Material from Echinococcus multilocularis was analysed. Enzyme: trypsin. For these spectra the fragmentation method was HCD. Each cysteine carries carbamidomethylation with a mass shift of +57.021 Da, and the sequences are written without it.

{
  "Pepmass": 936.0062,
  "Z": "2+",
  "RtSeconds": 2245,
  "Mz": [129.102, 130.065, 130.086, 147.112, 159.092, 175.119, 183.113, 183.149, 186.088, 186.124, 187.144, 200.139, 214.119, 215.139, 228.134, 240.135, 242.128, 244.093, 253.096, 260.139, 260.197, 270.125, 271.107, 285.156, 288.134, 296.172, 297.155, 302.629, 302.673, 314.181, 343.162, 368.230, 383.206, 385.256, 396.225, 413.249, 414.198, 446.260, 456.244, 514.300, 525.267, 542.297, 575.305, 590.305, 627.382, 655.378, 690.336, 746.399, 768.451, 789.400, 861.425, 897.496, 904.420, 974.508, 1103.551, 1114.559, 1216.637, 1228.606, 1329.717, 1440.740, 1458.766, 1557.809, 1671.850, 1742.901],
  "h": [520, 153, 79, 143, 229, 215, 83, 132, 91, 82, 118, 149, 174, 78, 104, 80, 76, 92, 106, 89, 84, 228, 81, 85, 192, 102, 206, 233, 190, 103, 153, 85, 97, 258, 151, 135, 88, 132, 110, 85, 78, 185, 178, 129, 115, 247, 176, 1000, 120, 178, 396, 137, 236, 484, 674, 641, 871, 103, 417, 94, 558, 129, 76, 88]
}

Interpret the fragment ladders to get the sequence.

The precursor, m/z 936.0062 with charge state 2+, has neutral mass 1869.998 Da.

We read the y series from the C-terminus, starting from water plus a proton (19.018):
y1 175.119: +156.101 = R
y(n) 590.305: +415.186 = a gap that this step does not resolve
y(n) 746.399: +156.094 = maybe R, or G + V; order not shown
y(n) 861.425: +115.026 = D
y(n) 974.508: +113.083 = L/I
y(n) 1103.551: +129.043 = E
y(n) 1216.637: +113.086 = L/I
y(n) 1329.717: +113.080 = L/I
y(n) 1458.766: +129.049 = E
y(n) 1742.901: +284.135 = maybe F + H; order not shown
MH+ - last y ion: 128.10 = K

b series (read from the N-terminus; start 1.007, a proton):
b2 200.139: +199.132 = maybe A + K; order not shown
b3 314.181: +114.042 = N
b4 413.249: +99.068 = V
b5 542.297: +129.048 = E
b6 655.378: +113.081 = L/I
b7 768.451: +113.073 = L/I
b8 897.496: +129.045 = E

b 200.139 plus y 1742.901 differs from the neutral mass plus two protons by 71.03 = A

Combined: KANVELLELD<gap 156.094><gap 415.186>R. These steps give only the mass of each gap. Any L could be I.

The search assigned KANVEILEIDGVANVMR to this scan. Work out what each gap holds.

- GV: calculated 156.090, observed 156.094
- ANVM: calculated 415.189, observed 415.186
Whole peptide: calculated 1869.998 Da, measured 1869.998.

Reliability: 99%
Explained peaks: 175.12 -> y1; 590.31 -> y5; 746.40 -> y7; 861.43 -> y8; 974.51 -> y9; 1103.55 -> y10; 1216.64 -> y11; 1329.72 -> y12; 1458.77 -> y13; 1557.81 -> y14; 1671.85 -> y15; 1742.90 -> y16; 200.14 -> b2; 314.18 -> b3; 413.25 -> b4; 542.30 -> b5; 655.38 -> b6; 768.45 -> b7; 897.50 -> b8; 1440.74 -> y13-H2O; 183.11 -> b2-NH3; 296.17 -> b3-H2O; 297.16 -> b3-NH3; 396.23 -> b4-NH3; 525.27 -> b5-NH3; 385.26 -> a4; 514.30 -> a5; 627.38 -> a6; 186.09 -> AN internal; 186.12 -> NV-CO internal; 214.12 -> NV internal; 228.13 -> GVA internal; 285.16 -> ANV internal; 343.16 -> NVE internal; 414.20 -> ANVE internal; 456.24 -> NVEI internal
Likely interfering peptide: WTLNENPIDVDEGELK, 2+, precursor 936.46. Ions: 147.11 -> y1; 260.20 -> y2; 288.13 -> b2; 446.26 -> y4; 575.31 -> y5; 789.40 -> y7; 904.42 -> y8; 1114.56 -> y10; 1228.61 -> y11